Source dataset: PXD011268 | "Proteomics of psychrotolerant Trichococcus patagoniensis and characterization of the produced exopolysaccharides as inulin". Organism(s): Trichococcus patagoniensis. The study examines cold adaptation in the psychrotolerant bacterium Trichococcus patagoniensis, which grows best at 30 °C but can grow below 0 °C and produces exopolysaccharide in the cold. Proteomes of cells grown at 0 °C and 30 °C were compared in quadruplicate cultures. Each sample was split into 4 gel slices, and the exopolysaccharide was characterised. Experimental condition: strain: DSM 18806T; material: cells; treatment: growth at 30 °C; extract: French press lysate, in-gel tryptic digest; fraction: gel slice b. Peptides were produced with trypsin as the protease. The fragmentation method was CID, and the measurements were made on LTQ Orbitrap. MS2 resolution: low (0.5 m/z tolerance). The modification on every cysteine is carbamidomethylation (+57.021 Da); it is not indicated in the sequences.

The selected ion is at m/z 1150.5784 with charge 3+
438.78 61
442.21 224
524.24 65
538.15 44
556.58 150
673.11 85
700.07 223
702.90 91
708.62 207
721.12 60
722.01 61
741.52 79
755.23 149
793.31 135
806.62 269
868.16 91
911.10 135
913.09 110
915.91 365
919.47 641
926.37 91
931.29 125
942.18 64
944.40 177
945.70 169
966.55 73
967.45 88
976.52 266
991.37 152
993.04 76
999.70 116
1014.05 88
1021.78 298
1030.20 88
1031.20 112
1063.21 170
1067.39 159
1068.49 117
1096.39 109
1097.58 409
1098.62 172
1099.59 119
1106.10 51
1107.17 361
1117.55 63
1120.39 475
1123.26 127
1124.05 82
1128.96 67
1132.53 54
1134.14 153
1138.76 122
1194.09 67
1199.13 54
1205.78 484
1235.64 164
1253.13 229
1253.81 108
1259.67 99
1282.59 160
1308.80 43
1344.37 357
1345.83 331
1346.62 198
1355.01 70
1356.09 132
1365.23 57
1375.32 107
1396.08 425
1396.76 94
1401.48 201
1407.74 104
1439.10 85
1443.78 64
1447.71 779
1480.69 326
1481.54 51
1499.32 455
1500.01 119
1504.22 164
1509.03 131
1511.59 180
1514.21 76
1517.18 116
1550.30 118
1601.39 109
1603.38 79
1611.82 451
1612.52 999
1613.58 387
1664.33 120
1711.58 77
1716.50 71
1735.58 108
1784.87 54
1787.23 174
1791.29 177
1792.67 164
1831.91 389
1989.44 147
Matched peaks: 442.21 y4, 1138.76 y11, 1480.69 y14, 1611.82 y15, 919.47 y17++, 1365.23 y26++, 721.12 b7, 931.29 b9, 1612.52 b16, 1205.78 b23++, 1447.71 b28++, 538.15 y5-H2O, 1235.64 y12-H2O, 1282.59 b25-H2O++, 1132.53 a12, 806.62 y15++ or b16++, 1253.81 y12 or b24-H2O++, 1356.09 b26++ or y26-H2O++, 1613.58 b16 M+1
Call: VFDGMGNPIDGGPEIIPEMNLDVNGQAINPVAR [fairly high]
Modifications: none; Mass error: +11.0 ppm; Cleavages seen: 9 of 32; Taxon: Trichococcus patagoniensis; Observed mass: 3448.713 Da